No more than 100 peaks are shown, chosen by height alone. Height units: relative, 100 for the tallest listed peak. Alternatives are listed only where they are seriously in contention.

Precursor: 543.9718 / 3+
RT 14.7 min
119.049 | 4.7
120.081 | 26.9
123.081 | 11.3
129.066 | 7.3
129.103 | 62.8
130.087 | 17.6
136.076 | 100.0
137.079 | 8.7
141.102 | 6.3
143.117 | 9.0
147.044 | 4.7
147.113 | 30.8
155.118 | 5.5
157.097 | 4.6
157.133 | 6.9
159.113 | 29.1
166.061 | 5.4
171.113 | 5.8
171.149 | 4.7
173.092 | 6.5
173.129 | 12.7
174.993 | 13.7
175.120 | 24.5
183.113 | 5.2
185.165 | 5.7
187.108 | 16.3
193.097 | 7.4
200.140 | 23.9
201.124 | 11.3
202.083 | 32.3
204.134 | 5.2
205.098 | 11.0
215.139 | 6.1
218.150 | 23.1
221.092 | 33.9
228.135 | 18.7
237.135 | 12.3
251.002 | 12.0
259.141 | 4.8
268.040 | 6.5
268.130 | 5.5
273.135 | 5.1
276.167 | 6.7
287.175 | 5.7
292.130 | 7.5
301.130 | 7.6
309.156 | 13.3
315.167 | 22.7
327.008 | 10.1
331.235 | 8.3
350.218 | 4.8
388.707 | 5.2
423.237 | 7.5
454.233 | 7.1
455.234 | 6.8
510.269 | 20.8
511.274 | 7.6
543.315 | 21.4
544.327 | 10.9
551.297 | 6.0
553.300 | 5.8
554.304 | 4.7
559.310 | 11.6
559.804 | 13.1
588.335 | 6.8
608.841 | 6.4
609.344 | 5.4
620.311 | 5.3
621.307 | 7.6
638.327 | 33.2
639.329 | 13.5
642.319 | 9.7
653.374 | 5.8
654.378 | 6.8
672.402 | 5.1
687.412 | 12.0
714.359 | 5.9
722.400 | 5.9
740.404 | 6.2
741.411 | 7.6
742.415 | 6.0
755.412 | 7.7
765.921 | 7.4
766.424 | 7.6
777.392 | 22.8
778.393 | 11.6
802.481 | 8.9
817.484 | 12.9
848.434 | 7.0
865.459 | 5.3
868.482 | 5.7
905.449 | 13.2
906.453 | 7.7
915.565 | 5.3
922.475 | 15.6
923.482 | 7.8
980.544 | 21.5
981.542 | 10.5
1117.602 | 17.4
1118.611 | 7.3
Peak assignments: 147.113 y1, 218.150 y2, 331.235 y3, 588.335 y5, 817.484 y7, 980.544 y8, 1117.602 y9, 559.310 y9²⁺, 608.841 y10²⁺, 722.400 y12²⁺, 765.921 y13²⁺, 187.108 b2, 129.103 y1-H2O, 130.087 y1-NH3, 200.140 y2-H2O, 201.124 y2-NH3, 159.113 a2, 315.167 internal-SNI, 350.218 internal-IVH, 136.076 imm(Y), 137.079 imm(Y) 13C, 609.344 y10²⁺ 13C, 766.424 y13²⁺ 13C, 981.542 y8 13C, 1118.611 y9 13C
Possible sequences:
1. VSNIVHYTKQELAK (confident)
Precursor error: +3.0 ppm | Intensity explained: 39% | Cleavages seen: 10 of 13 | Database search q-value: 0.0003 | Taxon: Nitrospira moscoviensis | Measured neutral mass: 1628.894 Da | Order taken from the database: N3-I4, T8-K9, Q10-E11

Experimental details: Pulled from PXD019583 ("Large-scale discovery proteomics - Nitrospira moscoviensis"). The sample is from Nitrospira moscoviensis. Conditions of this sample: strain: M-1; genome: NZ_CP011801.1; material: cells; medium: NOB mineral salts medium with nitrite; setting: membrane bioreactor, steady state; extract: membrane protein fraction (DDM solubilised). For digestion, trypsin was used. The measurements were made on Q Exactive.